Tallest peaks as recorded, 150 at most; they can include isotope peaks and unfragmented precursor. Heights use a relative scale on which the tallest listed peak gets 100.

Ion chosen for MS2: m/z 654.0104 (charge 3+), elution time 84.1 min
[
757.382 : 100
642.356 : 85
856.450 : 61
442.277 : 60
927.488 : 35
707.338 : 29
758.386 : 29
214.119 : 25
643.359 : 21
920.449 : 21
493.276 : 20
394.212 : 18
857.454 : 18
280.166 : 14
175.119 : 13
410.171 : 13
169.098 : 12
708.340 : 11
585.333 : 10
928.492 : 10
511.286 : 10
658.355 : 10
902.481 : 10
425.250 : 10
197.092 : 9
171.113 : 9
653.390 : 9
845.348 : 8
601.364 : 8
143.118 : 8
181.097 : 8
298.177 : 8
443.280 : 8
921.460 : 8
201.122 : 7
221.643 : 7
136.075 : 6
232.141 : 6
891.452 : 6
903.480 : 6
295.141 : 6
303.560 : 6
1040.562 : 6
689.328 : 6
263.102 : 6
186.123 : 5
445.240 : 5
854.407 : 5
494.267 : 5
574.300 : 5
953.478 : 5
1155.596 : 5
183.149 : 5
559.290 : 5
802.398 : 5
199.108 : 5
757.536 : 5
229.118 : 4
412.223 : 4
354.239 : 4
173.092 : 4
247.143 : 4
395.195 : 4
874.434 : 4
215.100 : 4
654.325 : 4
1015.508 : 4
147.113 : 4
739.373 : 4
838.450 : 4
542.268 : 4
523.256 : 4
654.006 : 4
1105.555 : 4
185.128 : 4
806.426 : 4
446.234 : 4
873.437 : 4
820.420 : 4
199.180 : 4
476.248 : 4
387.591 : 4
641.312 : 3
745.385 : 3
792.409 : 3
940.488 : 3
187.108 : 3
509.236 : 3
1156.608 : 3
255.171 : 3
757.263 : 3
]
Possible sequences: {"VNPTVFFDIAVDGE(me)PLGR": "strong"}
Modifications: methylation on E14
Formula: C90H138N22O27
Theoretical neutral mass: 1959.0102 Da
Matched intensity: 80%
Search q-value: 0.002
Precursor neutral mass: 1959.009 Da
Residues whose order the peaks leave open: V1-N2, P3-T4, P15-L16
Peak annotations: y1+ 175.119, y2+ 232.141, y4+ 442.277, y4++ 221.643, y5+ 585.333, y6+ 642.356, y7+ 757.382, y8+ 856.450, y9+ 927.488, y10+ 1040.562, y11+ 1155.596, b2+ 214.119, b4+ 412.223, b5+ 511.286, b6+ 658.355, b8+ 920.449, y4-NH3+ 425.250, y7-H2O+ 739.373, y8-H2O+ 838.450, b2-NH3+ 197.092, b4-H2O+ 394.212, b4-NH3+ 395.195, b5-H2O+ 493.276, b5-NH3+ 494.267, a2+ 186.123, precursor+++ 654.006, int AV-CO 143.118, int AV 171.113, int PT-H2O 181.097, int IA 185.128, int VD-CO 187.108, int PT 199.108, int TV 201.122, int VD 215.100, int DI 229.118, int VF 247.143, int FD 263.102, int PTV-H2O 280.166, int PTV 298.177, int FFD 410.171, int PTVF 445.240, int VFFD 509.236, int FFDI 523.256, int PTVFFD 707.338, y4+ isotope 443.280, y6+ isotope 643.359, int PTVFFD isotope 708.340, y7+ isotope 758.386, y8+ isotope 857.454, b8+ isotope 921.460, y9+ isotope 928.492, y11+ isotope 1156.608

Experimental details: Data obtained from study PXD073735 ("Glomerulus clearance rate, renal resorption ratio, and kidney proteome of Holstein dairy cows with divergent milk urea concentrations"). In terms of species, the sample is from Bos taurus. Conditions of this sample: strain: German Holstein; material: kidney cortex and medulla; medium: total mixed ration, 15% crude protein. For digestion, trypsin was used. Measured on Q Exactive HF.